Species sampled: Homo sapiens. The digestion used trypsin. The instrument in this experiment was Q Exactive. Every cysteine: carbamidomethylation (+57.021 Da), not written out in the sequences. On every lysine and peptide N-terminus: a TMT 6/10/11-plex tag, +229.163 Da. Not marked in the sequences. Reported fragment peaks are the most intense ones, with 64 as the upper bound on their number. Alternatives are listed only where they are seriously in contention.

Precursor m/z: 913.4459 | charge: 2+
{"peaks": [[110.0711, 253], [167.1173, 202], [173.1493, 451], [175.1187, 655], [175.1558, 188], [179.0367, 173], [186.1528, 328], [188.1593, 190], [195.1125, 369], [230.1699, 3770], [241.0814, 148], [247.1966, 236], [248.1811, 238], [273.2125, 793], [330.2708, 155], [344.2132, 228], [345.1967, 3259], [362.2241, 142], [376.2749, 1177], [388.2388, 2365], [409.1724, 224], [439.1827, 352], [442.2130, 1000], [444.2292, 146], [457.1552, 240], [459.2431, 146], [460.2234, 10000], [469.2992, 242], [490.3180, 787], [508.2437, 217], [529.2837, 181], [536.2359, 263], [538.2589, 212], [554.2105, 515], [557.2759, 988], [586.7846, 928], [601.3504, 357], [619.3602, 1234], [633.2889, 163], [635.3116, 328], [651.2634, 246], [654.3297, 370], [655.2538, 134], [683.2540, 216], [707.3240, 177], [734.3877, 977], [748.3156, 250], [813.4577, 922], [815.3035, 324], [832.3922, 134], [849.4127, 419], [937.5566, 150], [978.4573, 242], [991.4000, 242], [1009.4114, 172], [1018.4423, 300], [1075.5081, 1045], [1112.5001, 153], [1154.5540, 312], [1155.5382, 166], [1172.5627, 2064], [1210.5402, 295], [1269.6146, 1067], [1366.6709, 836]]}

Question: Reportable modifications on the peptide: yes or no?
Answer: Modifications to report: none.

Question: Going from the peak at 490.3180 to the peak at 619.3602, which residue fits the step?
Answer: A difference of 129.0422 is observed; it matches glutamate (E), residue mass 129.0426.

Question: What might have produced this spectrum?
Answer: DDPPPPEDDENK 0.99

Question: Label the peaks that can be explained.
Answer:
y1: 376.27
y2: 490.32
y3: 619.36
y4: 734.39
y5: 849.41
y6: 978.46
y7: 1075.51
y7^2+: 538.26
y8: 1172.56
y8^2+: 586.78
y9: 1269.61
y9^2+: 635.31
y10: 1366.67
b1: 345.20
b2: 460.22
b3: 557.28
b4: 654.33
y3-H2O: 601.35
y5-NH3: 832.39
y8-H2O: 1154.55
y8-NH3: 1155.54
b2-H2O: 442.21
a3: 529.28
internal PP-CO: 167.12
internal PP: 195.11
internal PPED: 439.18
internal PEDD: 457.16
internal PPPED: 536.24
internal PPEDD: 554.21
internal PPPPED: 633.29
internal PPPEDD: 651.26
internal PPEDDE: 683.25
tag ion: 230.17

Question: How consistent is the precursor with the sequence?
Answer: Error -0.6 ppm vs. calculated m/z 913.4464.

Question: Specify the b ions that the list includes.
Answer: b1, b2, b3 and b4.